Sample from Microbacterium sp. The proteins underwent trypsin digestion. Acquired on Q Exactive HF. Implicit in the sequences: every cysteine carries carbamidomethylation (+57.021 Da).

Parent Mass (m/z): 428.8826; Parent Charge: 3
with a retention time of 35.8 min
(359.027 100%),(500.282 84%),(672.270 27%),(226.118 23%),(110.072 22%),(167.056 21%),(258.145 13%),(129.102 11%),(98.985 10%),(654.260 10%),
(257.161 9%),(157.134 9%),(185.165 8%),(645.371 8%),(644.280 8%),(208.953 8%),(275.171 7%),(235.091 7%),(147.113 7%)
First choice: HSFADGGIPQQK (prob. 0.90)
Chemical formula: C56H85N17O18; Mass error: +0.1 ppm; Bonds covered: 4 of 11; From protein: DNA gyrase subunit B (gyrB, A0AAJ5VBE1); Residues: 172-183; Order taken from the database: H1-G7, P9-Q10
Peaks accounted for:
147.113 → y1
275.171 → y2
500.282 → y4
672.270 → b7
129.102 → y1-H2O
257.161 → y2-H2O
258.145 → y2-NH3
654.260 → b7-H2O
644.280 → a7
226.118 → int(PQ)
110.072 → H immonium